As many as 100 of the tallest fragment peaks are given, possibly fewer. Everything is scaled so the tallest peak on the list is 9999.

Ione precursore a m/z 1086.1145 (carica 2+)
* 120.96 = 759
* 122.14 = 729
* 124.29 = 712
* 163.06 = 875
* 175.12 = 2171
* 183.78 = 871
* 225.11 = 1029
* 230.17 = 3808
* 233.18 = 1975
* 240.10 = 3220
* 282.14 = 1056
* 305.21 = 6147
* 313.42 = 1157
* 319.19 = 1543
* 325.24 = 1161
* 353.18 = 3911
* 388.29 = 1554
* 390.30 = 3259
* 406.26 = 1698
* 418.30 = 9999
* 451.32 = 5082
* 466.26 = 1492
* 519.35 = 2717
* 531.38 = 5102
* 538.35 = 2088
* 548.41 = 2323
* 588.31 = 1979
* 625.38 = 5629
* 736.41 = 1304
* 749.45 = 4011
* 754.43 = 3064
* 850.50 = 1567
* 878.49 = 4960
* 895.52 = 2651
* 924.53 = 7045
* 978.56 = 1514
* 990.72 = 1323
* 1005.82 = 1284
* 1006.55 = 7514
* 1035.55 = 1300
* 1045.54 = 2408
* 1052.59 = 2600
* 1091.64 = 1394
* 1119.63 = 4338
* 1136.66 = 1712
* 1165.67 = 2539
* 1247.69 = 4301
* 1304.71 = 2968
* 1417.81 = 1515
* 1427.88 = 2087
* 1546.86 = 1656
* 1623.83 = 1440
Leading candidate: (tmtpro)-LLW(diox)EQLQGLESSK(tmtpro) 90%
Monoisotopic mass: 2170.2131 Da; Intensity explained: 65%; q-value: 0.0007; Neutral mass: 2170.214 Da
Annotation: 451.32: y1 | 538.35: y2 | 625.38: y3 | 754.43: y4 | 924.53: y6 | 1052.59: y7 | 1165.67: y8 | 418.30: b1 | 531.38: b2 | 749.45: b3 | 878.49: b4 | 1006.55: b5 | 1119.63: b6 | 1247.69: b7 | 1304.71: b8 | 1417.81: b9 | 1546.86: b10 | 736.41: y4-H2O | 1035.55: y7-NH3 | 390.30: a1 | 850.50: a4 | 978.56: a5 | 1091.64: a6 | 305.21: cleaved tag

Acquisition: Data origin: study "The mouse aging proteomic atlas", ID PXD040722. Sample origin: Mus musculus. Conditions of this sample: strain: C57BL/6J; genotype: wild type; mixed in run: ages 6, 15, 24 and 30 months. Protease for the digest: trypsin. Mass spectrometer: Orbitrap Fusion Lumos.